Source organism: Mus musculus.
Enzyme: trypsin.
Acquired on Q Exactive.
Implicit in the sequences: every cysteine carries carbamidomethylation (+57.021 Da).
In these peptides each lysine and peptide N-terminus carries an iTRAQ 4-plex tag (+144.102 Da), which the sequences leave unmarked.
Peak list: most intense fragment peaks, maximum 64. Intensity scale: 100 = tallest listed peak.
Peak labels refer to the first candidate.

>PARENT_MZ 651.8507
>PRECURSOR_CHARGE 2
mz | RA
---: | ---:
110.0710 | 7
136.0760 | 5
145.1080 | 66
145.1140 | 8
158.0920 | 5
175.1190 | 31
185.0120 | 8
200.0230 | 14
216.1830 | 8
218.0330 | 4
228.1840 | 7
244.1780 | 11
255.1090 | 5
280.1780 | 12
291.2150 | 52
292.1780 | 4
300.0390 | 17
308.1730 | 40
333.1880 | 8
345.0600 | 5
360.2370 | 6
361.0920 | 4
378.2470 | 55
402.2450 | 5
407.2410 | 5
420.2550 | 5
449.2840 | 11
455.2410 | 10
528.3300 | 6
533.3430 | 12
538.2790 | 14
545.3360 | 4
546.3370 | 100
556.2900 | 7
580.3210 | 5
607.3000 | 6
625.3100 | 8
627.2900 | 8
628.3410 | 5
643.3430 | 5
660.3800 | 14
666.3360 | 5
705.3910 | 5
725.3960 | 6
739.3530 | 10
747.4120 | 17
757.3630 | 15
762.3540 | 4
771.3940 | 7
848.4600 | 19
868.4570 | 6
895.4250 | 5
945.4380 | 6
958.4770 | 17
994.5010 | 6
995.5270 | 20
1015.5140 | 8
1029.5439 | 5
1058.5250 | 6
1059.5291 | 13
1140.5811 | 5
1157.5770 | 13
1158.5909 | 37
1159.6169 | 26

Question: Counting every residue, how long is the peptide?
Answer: Number of residues: 9.

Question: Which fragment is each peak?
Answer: 291.2150 y1 +K | 378.2470 y2 +S | 449.2840 y3 +A | 546.3370 y4 +P | 660.3800 y5 +N | 747.4120 y6 +S | 848.4600 y7 +T | 995.5270 y8 +F | 308.1730 b1 +Y | 455.2410 b2 +F | 556.2900 b3 +T | 757.3630 b5 +SN | 360.2370 y2-H2O | 528.3300 y4-H2O | 538.2790 b3-H2O | 625.3100 b4-H2O | 739.3530 b5-H2O | 280.1780 a1 | 643.3430 p-NH3²⁺ | 136.0760 imm. Y | 145.1080 cleaved tag

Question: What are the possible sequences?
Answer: YFTSNPASK
Assignment confidence: confident

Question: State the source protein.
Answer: Presenilin-associated rhomboid-like protein, mitochondrial (Parl, Q5XJY4), residues 193 to 201.

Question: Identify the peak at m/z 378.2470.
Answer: The identity of the m/z 378.2470 peak is y2: the last 2 residues (SK), charge 1+.